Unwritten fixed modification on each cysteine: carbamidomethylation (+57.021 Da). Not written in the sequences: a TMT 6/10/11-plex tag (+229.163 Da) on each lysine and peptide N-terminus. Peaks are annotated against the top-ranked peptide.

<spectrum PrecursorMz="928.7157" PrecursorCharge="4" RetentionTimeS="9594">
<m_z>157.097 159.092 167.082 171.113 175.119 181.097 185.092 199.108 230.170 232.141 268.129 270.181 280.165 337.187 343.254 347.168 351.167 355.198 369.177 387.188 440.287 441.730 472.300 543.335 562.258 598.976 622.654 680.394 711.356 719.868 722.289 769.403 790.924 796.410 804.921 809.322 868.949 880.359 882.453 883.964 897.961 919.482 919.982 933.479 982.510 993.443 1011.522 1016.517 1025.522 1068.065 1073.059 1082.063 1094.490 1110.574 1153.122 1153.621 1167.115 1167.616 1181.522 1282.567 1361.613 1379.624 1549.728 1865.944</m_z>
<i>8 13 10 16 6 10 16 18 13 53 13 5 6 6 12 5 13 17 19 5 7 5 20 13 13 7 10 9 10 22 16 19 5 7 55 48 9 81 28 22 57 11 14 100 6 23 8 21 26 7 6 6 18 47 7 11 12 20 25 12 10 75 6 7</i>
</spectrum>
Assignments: 175.12 (y1), 232.14 (y2), 347.17 (y3), 562.26 (y5), 722.29 (y6), 809.32 (y7), 880.36 (y8), 993.44 (y9), 1094.49 (y10), 1181.52 (y11), 1282.57 (y12), 1379.62 (y13), 1549.73 (y15), 343.25 (b1), 472.30 (b2), 543.34 (b3), 680.39 (b4), 882.45 (b6), 441.73 (b6^2+), 719.87 (b10^2+), 769.40 (b11^2+), 804.92 (b12^2+), 897.96 (b13^2+), 598.98 (b13^3+), 1865.94 (b14), 933.48 (b14^2+), 622.65 (b14^3+), 1025.52 (b16^2+), 1082.06 (b17^2+), 1110.57 (b18^2+), 1167.12 (b19^2+), 1361.61 (y13-H2O), 711.36 (b10-NH3^2+), 796.41 (b12-NH3^2+), 1016.52 (b16-H2O^2+), 1073.06 (b17-H2O^2+), 157.10 (PS-CO internal), 167.08 (PS-H2O internal), 171.11 (VA internal), 181.10 (PT-H2O internal), 185.09 (PS internal), 199.11 (PT internal), 355.20 (PSIG internal), 387.19 (PTST internal), 159.09 (imm(W)), 230.17 (whole tag), 1167.62 (b19^2+ M+1)
Possible sequences: {"LEAHSDWVRDVAWAPSIGLPTSTIASCSQDGR": "99%"}
Modified residues: only the fixed ones
Precursor mass error: +0.6 ppm
Matched intensity: 86%
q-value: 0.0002
Source protein: Protein SEC13 homolog (SEC13, P55735)
Position in protein: 208-239
Species: Homo sapiens

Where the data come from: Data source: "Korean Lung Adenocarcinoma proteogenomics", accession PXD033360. The sample is from Homo sapiens. Conditions of this sample: material: lung tissue; clinical group: never-smoker lung adenocarcinoma without EGFR or ALK alteration; extract: tryptic peptides, high-pH reversed-phase fraction, global proteome; fraction: 3. Protein digestion was performed with trypsin. Fragmentation: HCD; instrument: Q Exactive.